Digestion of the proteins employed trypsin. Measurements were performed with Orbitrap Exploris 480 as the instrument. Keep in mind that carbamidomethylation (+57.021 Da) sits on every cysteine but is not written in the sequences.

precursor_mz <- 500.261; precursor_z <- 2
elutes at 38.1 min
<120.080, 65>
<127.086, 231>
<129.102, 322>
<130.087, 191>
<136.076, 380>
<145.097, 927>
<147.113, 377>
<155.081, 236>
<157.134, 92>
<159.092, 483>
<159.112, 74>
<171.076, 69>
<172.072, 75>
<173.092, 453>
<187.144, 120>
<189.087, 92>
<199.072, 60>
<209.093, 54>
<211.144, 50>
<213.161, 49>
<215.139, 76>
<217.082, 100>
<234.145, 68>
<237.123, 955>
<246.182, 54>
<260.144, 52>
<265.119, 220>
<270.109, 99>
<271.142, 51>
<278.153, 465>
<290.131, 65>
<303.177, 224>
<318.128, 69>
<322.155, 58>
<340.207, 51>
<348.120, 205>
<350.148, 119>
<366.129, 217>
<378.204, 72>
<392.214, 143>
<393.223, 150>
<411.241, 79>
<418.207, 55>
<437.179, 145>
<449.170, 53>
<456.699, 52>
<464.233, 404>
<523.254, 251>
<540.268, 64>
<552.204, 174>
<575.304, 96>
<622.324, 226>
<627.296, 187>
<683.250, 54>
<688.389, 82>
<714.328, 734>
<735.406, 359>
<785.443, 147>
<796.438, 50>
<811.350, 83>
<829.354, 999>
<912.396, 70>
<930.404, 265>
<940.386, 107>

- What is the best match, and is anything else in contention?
  1) TYLVMGTSK	confident

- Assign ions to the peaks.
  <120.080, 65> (unassigned)
<127.086, 231> (unassigned)
<129.102, 322> (y(1)-18)
<130.087, 191> (y(1)-17)
<136.076, 380> (Imm-Y)
<145.097, 927> (unassigned)
<147.113, 377> (y(1))
<155.081, 236> (unassigned)
<157.134, 92> (unassigned)
<159.092, 483> (unassigned)
<159.112, 74> (unassigned)
<171.076, 69> (unassigned)
<172.072, 75> (unassigned)
<173.092, 453> (unassigned)
<187.144, 120> (unassigned)
<189.087, 92> (unassigned)
<199.072, 60> (unassigned)
<209.093, 54> (unassigned)
<211.144, 50> (unassigned)
<213.161, 49> (unassigned)
<215.139, 76> (unassigned)
<217.082, 100> (unassigned)
<234.145, 68> (y(2))
<237.123, 955> (a(2))
<246.182, 54> (unassigned)
<260.144, 52> (unassigned)
<265.119, 220> (b(2))
<270.109, 99> (unassigned)
<271.142, 51> (unassigned)
<278.153, 465> (unassigned)
<290.131, 65> (unassigned)
<303.177, 224> (unassigned)
<318.128, 69> (unassigned)
<322.155, 58> (unassigned)
<340.207, 51> (unassigned)
<348.120, 205> (unassigned)
<350.148, 119> (unassigned)
<366.129, 217> (unassigned)
<378.204, 72> (b(3))
<392.214, 143> (y(4))
<393.223, 150> (unassigned)
<411.241, 79> (unassigned)
<418.207, 55> (unassigned)
<437.179, 145> (unassigned)
<449.170, 53> (unassigned)
<456.699, 52> (unassigned)
<464.233, 404> (unassigned)
<523.254, 251> (y(5))
<540.268, 64> (unassigned)
<552.204, 174> (unassigned)
<575.304, 96> (unassigned)
<622.324, 226> (y(6))
<627.296, 187> (unassigned)
<683.250, 54> (unassigned)
<688.389, 82> (unassigned)
<714.328, 734> (unassigned)
<735.406, 359> (y(7))
<785.443, 147> (unassigned)
<796.438, 50> (unassigned)
<811.350, 83> (unassigned)
<829.354, 999> (unassigned)
<912.396, 70> (unassigned)
<930.404, 265> (unassigned)
<940.386, 107> (unassigned)
Likely interfering peptide: ATDSYWMK/2 at m/z 501.22, with 173.09 b(2), 278.15 y(2), 464.23 y(3), 627.30 y(4), 714.33 y(5), 829.35 y(6), 930.40 y(7)